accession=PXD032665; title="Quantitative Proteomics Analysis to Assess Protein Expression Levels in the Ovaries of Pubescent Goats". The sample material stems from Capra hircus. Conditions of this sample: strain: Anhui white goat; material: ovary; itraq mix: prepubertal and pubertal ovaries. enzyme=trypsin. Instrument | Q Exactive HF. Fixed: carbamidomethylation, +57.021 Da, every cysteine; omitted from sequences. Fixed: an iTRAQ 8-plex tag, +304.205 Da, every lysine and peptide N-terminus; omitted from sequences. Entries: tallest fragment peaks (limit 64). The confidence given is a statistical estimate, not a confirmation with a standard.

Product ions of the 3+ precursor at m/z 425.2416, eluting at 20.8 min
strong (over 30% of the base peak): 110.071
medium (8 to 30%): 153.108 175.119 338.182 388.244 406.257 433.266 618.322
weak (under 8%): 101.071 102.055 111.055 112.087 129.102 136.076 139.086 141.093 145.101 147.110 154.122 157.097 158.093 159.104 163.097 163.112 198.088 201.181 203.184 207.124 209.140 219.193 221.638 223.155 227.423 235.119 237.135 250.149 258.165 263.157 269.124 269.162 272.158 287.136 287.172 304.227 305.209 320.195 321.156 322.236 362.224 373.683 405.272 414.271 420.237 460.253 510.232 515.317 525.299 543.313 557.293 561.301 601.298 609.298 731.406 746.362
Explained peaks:
175.119 → y1 +R
460.253 → y4 +GVE
561.301 → y5 +T
618.322 → y6 +G
731.406 → y7 +L
406.257 → b1 +T
543.313 → b2 +H
158.093 → y1-NH3
287.136 → y2-NH3
601.298 → y6-NH3
263.157 → b2-H2O 2+
515.317 → a2
129.102 → int GV-CO
157.097 → int GV
102.055 → imm(E)
110.071 → imm(H)
112.087 → imm(R-NH3)
Candidate peptides:
#1 THLGTGVER (0.99)
Modifications: only the fixed ones
Elemental formula: C47[13C]7H92N17[15N]O17
Explained intensity: 47%
Cleavages seen: 6 of 8
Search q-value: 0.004
Order not fixed by the main ion series: G6-E8